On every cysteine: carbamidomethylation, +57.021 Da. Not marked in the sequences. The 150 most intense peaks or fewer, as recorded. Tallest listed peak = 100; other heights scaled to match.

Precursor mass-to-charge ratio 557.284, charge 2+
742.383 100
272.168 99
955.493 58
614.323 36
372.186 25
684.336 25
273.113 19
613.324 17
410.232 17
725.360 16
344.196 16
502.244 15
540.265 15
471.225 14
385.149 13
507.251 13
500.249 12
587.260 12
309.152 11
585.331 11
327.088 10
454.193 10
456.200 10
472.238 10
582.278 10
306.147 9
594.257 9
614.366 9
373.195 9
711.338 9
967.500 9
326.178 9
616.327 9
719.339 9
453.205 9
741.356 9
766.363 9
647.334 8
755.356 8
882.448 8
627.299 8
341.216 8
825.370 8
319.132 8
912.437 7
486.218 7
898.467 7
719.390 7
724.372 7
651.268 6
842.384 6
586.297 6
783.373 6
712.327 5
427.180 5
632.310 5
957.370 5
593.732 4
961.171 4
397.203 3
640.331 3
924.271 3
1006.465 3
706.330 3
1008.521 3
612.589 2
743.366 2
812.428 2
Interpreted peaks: 272.17: y2 | 614.32: y5 | 742.38: y6 | 898.47: y8 | 955.49: y9 | 273.11: b4 | 372.19: b5 | 500.25: b6 | 613.32: b7 | 842.38: b9 | 724.37: y6-H2O | 725.36: y6-NH3 | 1008.52: y10-H2O | 825.37: b9-NH3 | 585.33: a7 | 341.22: internal VQI
Top hit: SAGGVQINDPR
Estimated confidence: 0.99
Formula: C45H76N16O17 | Explained intensity: 49% | Bond coverage: 7 of 10 | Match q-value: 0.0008 | Residues the ladder does not order: S1-A2, N8-D9, P10-R11

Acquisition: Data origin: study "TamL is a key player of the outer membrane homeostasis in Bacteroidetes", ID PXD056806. Organism: Flavobacterium johnsoniae. Conditions of this sample: medium: CYE medium. Digest: trypsin. Instrument of acquisition: timsTOF Pro.